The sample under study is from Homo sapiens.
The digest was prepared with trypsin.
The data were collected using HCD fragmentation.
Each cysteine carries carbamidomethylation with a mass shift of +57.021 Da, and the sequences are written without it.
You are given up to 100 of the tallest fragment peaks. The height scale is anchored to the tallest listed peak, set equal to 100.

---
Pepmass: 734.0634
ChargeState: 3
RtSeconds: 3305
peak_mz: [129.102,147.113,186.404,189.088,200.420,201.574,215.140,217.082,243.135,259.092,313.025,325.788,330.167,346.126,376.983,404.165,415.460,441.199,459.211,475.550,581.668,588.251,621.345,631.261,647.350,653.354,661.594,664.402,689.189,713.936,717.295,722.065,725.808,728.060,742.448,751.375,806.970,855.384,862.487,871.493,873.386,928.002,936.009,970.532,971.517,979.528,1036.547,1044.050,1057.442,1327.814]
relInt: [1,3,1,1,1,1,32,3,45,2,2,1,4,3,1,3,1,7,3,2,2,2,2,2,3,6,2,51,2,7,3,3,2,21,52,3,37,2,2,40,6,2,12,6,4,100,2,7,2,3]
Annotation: y1 +K 147.11, y12^2 664.40, y13^2 +V 713.94, y14^2 +G 742.45, y15^2 +E 806.97, y16^2 +E 871.49, y17^2 +E 936.01, y18^2 +S 979.53, y18^3 653.35, y19^2 +E 1044.05, b2 +LE 243.14, b3 +S 330.17, b4 +E 459.21, b5 +E 588.25, b6 +E 717.30, b8 +GV 873.39, y1-18 129.10, y16-18^2 862.49, y18-18^2 970.53, b4-18 441.20, b8-18 855.38, a2 215.14, parent-18^3 728.06, int ST 189.09, int ES 217.08, int EE 259.09, int ESE 346.13
ID: LESEEEGVPSTAIREISLLK (prob. 90%)
Modifications: none
Bond coverage: 9 of 19
Observed mass: 2199.168 Da
Order not fixed by the main ion series: P9-L19